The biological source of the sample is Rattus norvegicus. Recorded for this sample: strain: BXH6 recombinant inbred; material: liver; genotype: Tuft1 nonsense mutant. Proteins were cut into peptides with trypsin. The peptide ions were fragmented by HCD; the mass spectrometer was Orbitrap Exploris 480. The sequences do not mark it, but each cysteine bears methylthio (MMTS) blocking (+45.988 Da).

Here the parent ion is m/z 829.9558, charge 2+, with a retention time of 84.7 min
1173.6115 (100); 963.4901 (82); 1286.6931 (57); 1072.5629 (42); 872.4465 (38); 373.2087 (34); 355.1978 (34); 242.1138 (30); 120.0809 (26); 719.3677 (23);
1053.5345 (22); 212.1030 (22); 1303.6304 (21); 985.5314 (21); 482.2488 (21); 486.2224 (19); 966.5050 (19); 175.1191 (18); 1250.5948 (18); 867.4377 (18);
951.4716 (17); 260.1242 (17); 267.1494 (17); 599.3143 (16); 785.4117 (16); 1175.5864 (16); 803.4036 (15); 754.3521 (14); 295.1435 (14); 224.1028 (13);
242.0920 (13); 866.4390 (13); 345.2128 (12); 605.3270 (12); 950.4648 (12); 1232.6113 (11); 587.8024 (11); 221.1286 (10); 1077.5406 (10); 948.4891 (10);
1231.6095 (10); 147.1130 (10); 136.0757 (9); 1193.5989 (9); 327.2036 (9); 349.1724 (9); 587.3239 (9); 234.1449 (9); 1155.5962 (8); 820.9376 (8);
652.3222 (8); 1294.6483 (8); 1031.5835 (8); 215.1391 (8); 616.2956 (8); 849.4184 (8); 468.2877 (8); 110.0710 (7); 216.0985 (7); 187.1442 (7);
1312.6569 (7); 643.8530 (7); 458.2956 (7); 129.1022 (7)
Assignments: imm H = 110.0710, y1-H2O = 129.1022, y1 = 147.1130, int(TI-CO) = 187.1442, int(TI) = 215.1391, y2 = 234.1449, b3-H2O = 242.1138, b3 = 260.1242, a4 = 345.2128, y3 = 349.1724, b4-H2O = 355.1978, b4 = 373.2087, y5 = 599.3143, y12^2 = 643.8530, y7 = 785.4117, y8 = 872.4465, y9 = 985.5314, y10 = 1072.5629, y11-H2O = 1155.5962, y11 = 1173.6115, y12 = 1286.6931
What it could be:
* GTTIITSLSSVLHDSK (confident)
Mods: none
Matched intensity: 43%
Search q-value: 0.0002
Neutral mass: 1657.897 Da
Residues the ladder does not order: G1-T3, S10-V11, L12-H13
Likely interfering peptide: EYQPHVIVSTTGPNPFNTLTDR (3+, m/z 829.42): y1 = 175.1191, y5 = 605.3270, y6 = 719.3677, b6 = 754.3521, y7 = 866.4390, b7 = 867.4377, y8 = 963.4901, b8 = 966.5050, b9 = 1053.5345, y11 = 1231.6095, b12 = 1312.6569